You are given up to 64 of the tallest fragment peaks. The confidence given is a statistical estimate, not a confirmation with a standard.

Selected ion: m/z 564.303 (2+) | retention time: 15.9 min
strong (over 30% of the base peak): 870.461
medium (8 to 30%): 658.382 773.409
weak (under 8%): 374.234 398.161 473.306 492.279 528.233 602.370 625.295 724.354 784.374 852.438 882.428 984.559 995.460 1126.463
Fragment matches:
374.234 → y3
398.161 → internal-PDGQ
473.306 → y4
492.279 → y9^2+
658.382 → y6
773.409 → y7
852.438 → y8-H2O
870.461 → y8
882.428 → b9
Match: SGLPDGQVQVK, secure
Chemical formula: C48H82N14O17
Intensity explained: 90%
Bond coverage: 7 of 10
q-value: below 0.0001

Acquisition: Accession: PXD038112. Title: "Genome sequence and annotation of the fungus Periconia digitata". The analysed material came from Periconia digitata. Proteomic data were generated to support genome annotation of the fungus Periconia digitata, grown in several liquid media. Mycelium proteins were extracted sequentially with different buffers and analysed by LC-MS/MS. Sample conditions: strain: Y3 (CNCM I-4278); material: mycelium. The sample was digested using trypsin. Instrument: timsTOF Pro.